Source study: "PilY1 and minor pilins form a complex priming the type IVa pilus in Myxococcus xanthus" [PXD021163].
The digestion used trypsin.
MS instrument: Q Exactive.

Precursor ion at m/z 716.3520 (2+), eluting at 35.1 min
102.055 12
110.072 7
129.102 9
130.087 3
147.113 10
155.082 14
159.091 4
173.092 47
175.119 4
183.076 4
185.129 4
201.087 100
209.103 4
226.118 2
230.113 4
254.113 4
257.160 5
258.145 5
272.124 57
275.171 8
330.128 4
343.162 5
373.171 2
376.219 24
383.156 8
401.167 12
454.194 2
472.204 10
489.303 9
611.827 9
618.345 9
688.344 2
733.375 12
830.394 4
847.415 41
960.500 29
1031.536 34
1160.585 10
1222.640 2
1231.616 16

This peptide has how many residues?
The peptide is 13 residues long.

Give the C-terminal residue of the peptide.
Residue: lysine (K).

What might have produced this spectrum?
  AEAEALNDELTQK (prob. 99%)

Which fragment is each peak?
201.087 = b(2), 272.124 = b(3), 173.092 = a(2), 847.415 = y(7), 1031.536 = y(9), 960.500 = y(8), 376.219 = y(3), 1231.616 = y(11), 733.375 = y(6), 102.055 = E immonium, 401.167 = b(4), 147.113 = y(1), 1160.585 = y(10), 472.204 = b(5), 618.345 = y(5), 489.303 = y(4), 129.102 = y(1)-H2O, 275.171 = y(2), 383.156 = b(4)-H2O, 258.145 = y(2)-NH3, 257.160 = y(2)-H2O, 343.162 = internal-LND, 183.076 = b(2)-H2O, 330.128 = internal-EAE, 830.394 = y(7)-NH3, 254.113 = b(3)-H2O, 230.113 = internal-TQ, 185.129 = internal-AL, 130.087 = y(1)-NH3, 373.171 = a(4), 454.194 = b(5)-H2O

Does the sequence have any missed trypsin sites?
Zero.

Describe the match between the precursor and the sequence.
The error is +0.4 ppm, given a calculated m/z of 716.3517.

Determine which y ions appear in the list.
y1, y2, y3, y4, y5, y6, y7, y8, y9, y10 and y11.

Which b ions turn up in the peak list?
b2, b3, b4 and b5.